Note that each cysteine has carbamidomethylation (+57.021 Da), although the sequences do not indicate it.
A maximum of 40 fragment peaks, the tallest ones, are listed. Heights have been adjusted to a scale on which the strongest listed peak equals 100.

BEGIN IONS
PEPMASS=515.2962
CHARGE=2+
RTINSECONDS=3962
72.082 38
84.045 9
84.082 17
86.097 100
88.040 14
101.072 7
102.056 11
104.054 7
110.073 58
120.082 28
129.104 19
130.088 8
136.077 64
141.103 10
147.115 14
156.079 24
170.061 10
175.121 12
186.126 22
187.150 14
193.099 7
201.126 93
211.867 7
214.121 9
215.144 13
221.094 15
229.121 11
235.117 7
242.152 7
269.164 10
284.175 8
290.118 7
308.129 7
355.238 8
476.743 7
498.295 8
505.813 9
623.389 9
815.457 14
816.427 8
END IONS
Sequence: YGSVIQLLH
How sure: 70%
Runners-up: other, probability 30%
Neutral mass: 1028.578 Da
Peak annotations:
86.10 → imm. L/I
136.08 → imm. Y
110.07 → imm. H
72.08 → imm. V
156.08 → y1
221.09 → b2
269.16 → y2
623.39 → y5
84.05 → imm. Q-NH3
355.24 → int. IQL
242.15 → int. IQ
308.13 → b3
290.12 → b3-H2O
193.10 → a2
101.07 → imm. Q

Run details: Source organism: Homo sapiens. Experimental condition: strain: HK-2; material: cells. Protease for the digest: trypsin. The spectra come from Q Exactive, and fragmentation was by HCD.